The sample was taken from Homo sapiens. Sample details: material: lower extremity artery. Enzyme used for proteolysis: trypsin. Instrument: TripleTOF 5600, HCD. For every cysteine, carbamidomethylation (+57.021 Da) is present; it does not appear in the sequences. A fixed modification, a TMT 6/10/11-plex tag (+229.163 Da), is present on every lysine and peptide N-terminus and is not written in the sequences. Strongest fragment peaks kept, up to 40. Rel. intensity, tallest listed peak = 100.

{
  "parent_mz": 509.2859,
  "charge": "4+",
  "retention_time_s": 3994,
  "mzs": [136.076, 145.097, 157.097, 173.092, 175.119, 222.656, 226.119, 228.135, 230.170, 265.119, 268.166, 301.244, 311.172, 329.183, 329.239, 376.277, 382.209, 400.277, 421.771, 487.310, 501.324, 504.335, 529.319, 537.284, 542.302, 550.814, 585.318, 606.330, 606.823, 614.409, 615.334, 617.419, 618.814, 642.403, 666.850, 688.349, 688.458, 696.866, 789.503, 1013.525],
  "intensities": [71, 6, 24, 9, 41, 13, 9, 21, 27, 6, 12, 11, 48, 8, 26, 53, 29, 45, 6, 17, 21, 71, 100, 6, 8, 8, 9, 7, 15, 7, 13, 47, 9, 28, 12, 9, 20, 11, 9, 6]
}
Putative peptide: VAELYEEELRELRR - 0.99
Calculated mass: 2033.1108 Da; Intensity explained: 52%; Cleavages seen: 9 of 13; From protein: Desmin (DES, P17661)
What each peak is:
136.08 → imm. Y
175.12 → y1
222.66 → y3^2
230.17 → tag ion
301.24 → a1
329.24 → b1
400.28 → b2
421.77 → y6^2
501.32 → a3
529.32 → b3
542.30 → y8-NH3^2
550.81 → y8^2
606.33 → y9-H2O^2
606.82 → y9-NH3^2
614.41 → a4
615.33 → y9^2
642.40 → b4
688.35 → y10-NH3^2
696.87 → y10^2